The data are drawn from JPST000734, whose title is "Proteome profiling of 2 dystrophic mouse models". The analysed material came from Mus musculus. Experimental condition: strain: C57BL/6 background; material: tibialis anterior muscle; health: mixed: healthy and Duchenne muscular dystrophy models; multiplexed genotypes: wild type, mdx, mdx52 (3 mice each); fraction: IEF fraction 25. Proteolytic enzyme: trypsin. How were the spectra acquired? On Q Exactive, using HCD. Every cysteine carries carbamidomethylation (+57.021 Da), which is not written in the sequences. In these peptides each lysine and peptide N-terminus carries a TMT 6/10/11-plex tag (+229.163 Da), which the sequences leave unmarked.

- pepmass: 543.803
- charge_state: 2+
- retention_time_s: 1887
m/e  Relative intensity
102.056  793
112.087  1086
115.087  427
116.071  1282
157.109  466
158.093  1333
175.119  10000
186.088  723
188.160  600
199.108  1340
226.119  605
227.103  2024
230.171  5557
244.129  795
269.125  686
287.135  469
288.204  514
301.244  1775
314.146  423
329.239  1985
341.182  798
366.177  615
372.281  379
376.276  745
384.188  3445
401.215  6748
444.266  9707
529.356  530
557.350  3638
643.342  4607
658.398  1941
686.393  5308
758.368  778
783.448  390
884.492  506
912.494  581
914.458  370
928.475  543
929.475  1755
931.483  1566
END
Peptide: VDLEPER - 99%
Mods: only the fixed ones
Share of listed intensity explained: 84%
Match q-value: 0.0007
Source protein: Ras-related protein Rap-2c (Rap2c, Q8BU31)
Species: Mus musculus
Precursor neutral mass: 1085.591 Da
Peak labels: 102.056 is immonium E; 112.087 is immonium R-NH3; 157.109 is y(1)-H2O; 158.093 is y(1)-NH3; 175.119 is y(1); 199.108 is int. EP-CO; 227.103 is int. EP; 230.171 is whole tag; 287.135 is y(2)-NH3; 301.244 is a(1); 329.239 is b(1); 384.188 is y(3)-NH3; 401.215 is y(3); 444.266 is b(2); 529.356 is a(3); 557.350 is b(3); 643.342 is y(5); 658.398 is a(4); 686.393 is b(4); 758.368 is y(6); 783.448 is b(5); 884.492 is a(6); 912.494 is b(6)